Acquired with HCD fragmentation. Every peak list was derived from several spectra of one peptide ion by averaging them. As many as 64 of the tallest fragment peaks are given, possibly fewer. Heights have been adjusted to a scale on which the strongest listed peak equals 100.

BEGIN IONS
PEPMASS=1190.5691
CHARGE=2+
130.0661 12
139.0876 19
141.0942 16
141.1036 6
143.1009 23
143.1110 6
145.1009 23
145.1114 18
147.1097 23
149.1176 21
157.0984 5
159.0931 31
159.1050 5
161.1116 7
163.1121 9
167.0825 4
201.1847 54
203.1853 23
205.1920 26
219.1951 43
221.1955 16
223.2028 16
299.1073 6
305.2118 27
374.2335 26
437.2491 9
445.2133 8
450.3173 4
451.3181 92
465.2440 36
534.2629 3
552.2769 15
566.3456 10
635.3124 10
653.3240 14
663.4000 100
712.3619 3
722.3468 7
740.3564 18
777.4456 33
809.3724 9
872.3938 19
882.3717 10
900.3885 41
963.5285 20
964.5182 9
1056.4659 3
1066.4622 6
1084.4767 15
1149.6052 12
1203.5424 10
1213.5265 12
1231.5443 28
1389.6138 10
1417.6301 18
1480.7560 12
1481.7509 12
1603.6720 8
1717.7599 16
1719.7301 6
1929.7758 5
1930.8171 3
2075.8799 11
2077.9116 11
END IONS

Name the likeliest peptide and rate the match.
[+304.2054]-C[+57.0215]STSC[+57.0215]PSFWWNPDK[+304.2054]
Confidence: 0.99
Other contenders: none in contention

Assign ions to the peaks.
y3 663.40
y1 451.32
b5 900.39
b1 465.24
y4 777.45
immonium W 159.09
b8 1231.54
whole tag 305.21
y5 963.53
a5 872.39
b4 740.36
b9 1417.63
b11 1717.76
b2 552.28
b7 1084.48
b3 653.32
y9 isotope 1481.75
b8-H2O 1213.53
y9 1480.76
y6 1149.61
a9 1389.61
a8 1203.54
b5-H2O 882.37
y2 566.35
b3-H2O 635.31
a1 437.25
y5 isotope 964.52
b4-H2O 722.35
b7-H2O 1066.46
a4 712.36
a7 1056.47
b2-H2O 534.26

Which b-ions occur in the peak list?
b1, b2, b3, b4, b5, b7, b8, b9 and b11.

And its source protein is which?
Succinate dehydrogenase iron-sulfur subunit (sdhB, P07014), residues 155 to 168.